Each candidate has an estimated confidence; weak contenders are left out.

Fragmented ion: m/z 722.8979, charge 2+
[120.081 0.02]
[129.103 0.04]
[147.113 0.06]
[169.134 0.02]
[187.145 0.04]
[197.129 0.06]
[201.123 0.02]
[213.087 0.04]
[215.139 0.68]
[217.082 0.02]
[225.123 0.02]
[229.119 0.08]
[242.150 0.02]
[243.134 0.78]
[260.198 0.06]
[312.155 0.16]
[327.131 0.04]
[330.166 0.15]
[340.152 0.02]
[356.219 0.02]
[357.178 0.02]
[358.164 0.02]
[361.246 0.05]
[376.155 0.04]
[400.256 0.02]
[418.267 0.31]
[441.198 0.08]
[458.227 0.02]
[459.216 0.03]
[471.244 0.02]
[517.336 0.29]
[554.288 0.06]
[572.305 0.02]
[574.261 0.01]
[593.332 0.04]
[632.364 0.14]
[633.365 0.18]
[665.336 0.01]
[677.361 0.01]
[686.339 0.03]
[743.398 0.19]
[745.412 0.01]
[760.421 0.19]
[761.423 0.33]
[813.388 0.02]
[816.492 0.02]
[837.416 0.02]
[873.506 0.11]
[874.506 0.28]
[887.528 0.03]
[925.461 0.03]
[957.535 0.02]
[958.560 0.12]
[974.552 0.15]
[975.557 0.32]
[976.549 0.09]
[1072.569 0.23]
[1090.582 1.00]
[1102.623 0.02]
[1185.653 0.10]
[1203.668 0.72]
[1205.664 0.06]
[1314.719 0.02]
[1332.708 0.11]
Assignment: LEIDTLQDVGTLK [confident, 99%]
Modifications: none
Calculated monoisotopic mass: 1443.7821 Da
Mass error: -0.6 ppm
Matched intensity: 47%
Bonds covered: 11 of 12
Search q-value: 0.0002
Protein match: THO complex subunit 2 (LOC113508377, A0A7E5X1X0)
Protein positions: 131-143
Taxon: Trichoplusia ni
Observed mass: 1443.781 Da
Residues the ladder does not order: L1-E2
Assignments: 129.103 (y1-H2O); 147.113 (y1); 201.123 (int. ID-CO); 215.139 (a2); 217.082 (int. DT); 225.123 (b2-H2O); 229.119 (int. ID); 242.150 (int. LQ); 243.134 (b2); 260.198 (y2); 312.155 (int. IDT-H2O); 330.166 (int. IDT); 340.152 (int. EID-H2O); 356.219 (b3); 357.178 (int. LQD); 358.164 (int. EID); 361.246 (y3); 400.256 (y4-H2O); 418.267 (y4); 458.227 (int. DTLQ); 471.244 (b4); 517.336 (y5); 554.288 (b5-H2O); 632.364 (y6); 743.398 (y7-NH3); 760.421 (y7); 873.506 (y8); 957.535 (y9-NH3); 974.552 (y9)

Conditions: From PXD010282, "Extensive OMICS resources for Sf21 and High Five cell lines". The study's record names Spodoptera frugiperda and Trichoplusia ni. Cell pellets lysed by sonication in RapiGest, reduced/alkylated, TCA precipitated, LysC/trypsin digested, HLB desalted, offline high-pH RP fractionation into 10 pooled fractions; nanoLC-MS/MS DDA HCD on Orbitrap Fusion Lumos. Conditions of this sample: strain: High Five; material: cells; extract: tryptic peptides, high pH reversed-phase prefractionated; method: MaxQuant Andromeda peak list, HCD FTMS. Proteins were subjected to digestion with trypsin. Processing: isotope clusters collapsed and converted to charge 1; other peaks left as measured.